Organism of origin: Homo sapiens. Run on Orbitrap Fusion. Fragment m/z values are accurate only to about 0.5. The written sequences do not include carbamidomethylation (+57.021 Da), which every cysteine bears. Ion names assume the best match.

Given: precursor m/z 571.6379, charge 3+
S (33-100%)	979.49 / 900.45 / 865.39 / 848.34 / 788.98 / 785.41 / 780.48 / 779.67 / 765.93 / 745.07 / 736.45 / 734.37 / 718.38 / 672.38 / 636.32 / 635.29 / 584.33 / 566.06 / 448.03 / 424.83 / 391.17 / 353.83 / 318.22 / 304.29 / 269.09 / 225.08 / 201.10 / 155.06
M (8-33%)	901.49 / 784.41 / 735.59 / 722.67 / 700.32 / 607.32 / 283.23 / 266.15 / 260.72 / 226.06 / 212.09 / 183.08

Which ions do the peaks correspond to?
y1+ +K(+8) (155.06), y2+ +G (212.09), y3+ +G (269.09), y7+ (718.38), y8+ +F (865.39), y9+ +N (979.49), y13++ (745.07), b2+ +SH (225.08), b3+ +R(+10) (391.17), b5+ +PF (635.29), b5++ (318.22), b6+ +V (734.37), b7+ +N (848.34), b7++ (424.83), y8-H2O+++ (283.23), b5+ M+1 (636.32)

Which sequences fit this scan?
SHR(+10)PFVNFGR(+10)PEGGK(+8) (prob. 0.99)

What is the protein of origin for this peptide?
RNA-binding protein 12B (RBM12B, Q8IXT5), residues 881 to 895.

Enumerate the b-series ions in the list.
b2, b3, b5, b6 and b7.

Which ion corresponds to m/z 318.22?
Peak m/z 318.22 -> b5++: the first 5 residues (SHRPF), charge 2+.

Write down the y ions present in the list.
y1, y2, y3, y7, y8, y9 and y13.